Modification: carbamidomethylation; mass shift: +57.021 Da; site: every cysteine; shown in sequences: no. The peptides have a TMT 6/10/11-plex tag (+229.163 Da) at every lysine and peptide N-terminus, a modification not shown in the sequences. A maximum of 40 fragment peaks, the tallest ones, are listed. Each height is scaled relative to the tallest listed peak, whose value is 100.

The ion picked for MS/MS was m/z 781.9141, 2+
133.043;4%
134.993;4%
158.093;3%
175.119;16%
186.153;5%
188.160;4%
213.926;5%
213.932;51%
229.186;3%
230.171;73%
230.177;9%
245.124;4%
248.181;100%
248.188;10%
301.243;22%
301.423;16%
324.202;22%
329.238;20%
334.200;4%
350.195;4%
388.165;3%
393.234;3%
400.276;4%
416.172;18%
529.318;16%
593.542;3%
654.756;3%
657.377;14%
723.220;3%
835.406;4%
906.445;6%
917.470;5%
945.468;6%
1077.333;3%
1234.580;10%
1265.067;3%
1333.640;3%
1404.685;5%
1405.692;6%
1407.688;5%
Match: VAEQAGCVVSASR
Probability: 99%
Mods: only the fixed ones; Formula: C61[13C]4H112N19[15N]O22S; Theoretical neutral mass: 1561.8085 Da; Precursor error: +3.3 ppm; Bond coverage: 7 of 12; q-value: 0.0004; Protein match: Peroxisomal leader peptide-processing protease (Tysnd1, Q9DBA6); Location: 11-23; Species: Mus musculus
Ions assigned:
133.043;4% imm(C(cam))
134.993;4% none
158.093;3% y1-NH3
175.119;16% y1
186.153;5% none
188.160;4% none
213.926;5% none
213.932;51% none
229.186;3% none
230.171;73% intact tag
230.177;9% none
245.124;4% y2-NH3
248.181;100% none
248.188;10% none
301.243;22% a1
301.423;16% none
324.202;22% none
329.238;20% b1
334.200;4% none
350.195;4% none
388.165;3% int(AGCV)
393.234;3% none
400.276;4% b2
416.172;18% none
529.318;16% b3
593.542;3% none
654.756;3% none
657.377;14% b4
723.220;3% none
835.406;4% y8
906.445;6% y9
917.470;5% a7
945.468;6% b7
1077.333;3% none
1234.580;10% y12
1265.067;3% none
1333.640;3% none
1404.685;5% none
1405.692;6% none
1407.688;5% none

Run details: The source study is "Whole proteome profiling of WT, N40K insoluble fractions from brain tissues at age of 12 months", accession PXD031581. The biological material was derived from Mus musculus. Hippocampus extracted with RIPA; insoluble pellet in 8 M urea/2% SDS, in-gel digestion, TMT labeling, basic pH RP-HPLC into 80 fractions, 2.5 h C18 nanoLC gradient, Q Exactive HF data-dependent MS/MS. Conditions of this sample: run type: fraction series; material: hippocampus; time: 12 months of age; extract: RIPA-insoluble fraction (8 M urea, 2% SDS); tmt mix: wild type and N40K transgenic; fraction: 34. enzyme=trypsin. Instrument and fragmentation method: Q Exactive HF, HCD.